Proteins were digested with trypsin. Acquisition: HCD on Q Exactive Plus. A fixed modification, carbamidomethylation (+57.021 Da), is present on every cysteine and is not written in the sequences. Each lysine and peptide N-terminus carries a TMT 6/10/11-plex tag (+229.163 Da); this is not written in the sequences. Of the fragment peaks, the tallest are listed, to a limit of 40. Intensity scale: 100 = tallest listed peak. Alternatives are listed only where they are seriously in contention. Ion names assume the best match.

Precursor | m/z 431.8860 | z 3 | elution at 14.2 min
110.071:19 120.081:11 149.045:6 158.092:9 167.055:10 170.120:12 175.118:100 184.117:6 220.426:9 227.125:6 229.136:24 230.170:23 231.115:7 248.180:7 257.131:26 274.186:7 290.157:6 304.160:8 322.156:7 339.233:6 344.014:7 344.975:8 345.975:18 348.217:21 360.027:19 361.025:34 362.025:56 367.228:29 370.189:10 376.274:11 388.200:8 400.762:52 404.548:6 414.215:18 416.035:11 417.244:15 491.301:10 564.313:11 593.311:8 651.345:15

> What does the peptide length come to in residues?
The peptide is 8 residues long.

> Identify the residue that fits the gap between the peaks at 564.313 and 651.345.
The spacing of 87.032 matches serine (S), whose residue mass is 87.032.

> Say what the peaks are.
175.118 is y(1); 304.160 is y(2); 417.244 is y(3); 564.313 is y(4); 651.345 is y(5); 367.228 is b(1); 184.117 is b(1) 2+; 322.156 is b(3) 2+; 158.092 is y(1)-NH3; 339.233 is a(1); 110.071 is Imm-H; 120.081 is Imm-F; 230.170 is cleaved tag

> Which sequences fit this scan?
HM(+15.99)ESFIER, probability 99%